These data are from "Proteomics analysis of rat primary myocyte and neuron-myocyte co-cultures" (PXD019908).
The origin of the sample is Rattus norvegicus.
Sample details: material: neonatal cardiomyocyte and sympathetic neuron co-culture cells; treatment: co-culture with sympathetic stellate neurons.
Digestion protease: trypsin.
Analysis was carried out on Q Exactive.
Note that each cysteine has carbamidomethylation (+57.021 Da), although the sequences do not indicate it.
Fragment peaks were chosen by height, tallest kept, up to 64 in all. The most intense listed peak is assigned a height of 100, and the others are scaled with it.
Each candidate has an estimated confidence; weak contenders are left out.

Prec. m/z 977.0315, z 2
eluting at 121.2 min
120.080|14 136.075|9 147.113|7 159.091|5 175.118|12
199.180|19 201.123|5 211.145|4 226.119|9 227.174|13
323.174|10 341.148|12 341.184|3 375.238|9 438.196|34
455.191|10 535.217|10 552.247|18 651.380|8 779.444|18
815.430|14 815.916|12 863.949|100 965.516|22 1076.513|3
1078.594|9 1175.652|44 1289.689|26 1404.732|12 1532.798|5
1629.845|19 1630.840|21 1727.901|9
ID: LLPPQDNPLWQYLLSR
Certainty: 99%
Mods: none; Formula: C92H141N23O24; Theoretical neutral mass: 1952.0520 Da; Bonds covered: 12 of 15; Neutral mass: 1952.048 Da; Residues whose order the peaks leave open: Y12-L13, L14-S15
Fragment matches:
120.080|14(?) 136.075|9(imm. Y) 147.113|7(?) 159.091|5(imm. W) 175.118|12(y1)
199.180|19(a2) 201.123|5(int(LS)) 211.145|4(int(LP)) 226.119|9(int(PQ)) 227.174|13(b2)
323.174|10(?) 341.148|12(?) 341.184|3(?) 375.238|9(y3) 438.196|34(int(PPQD))
455.191|10(int(PQDN)) 535.217|10(?) 552.247|18(?) 651.380|8(y5) 779.444|18(y6)
815.430|14(y13++) 815.916|12(?) 863.949|100(y14++) 965.516|22(y7) 1076.513|3(?)
1078.594|9(y8) 1175.652|44(y9) 1289.689|26(y10) 1404.732|12(y11) 1532.798|5(y12)
1629.845|19(y13) 1630.840|21(y13 isotope) 1727.901|9(?)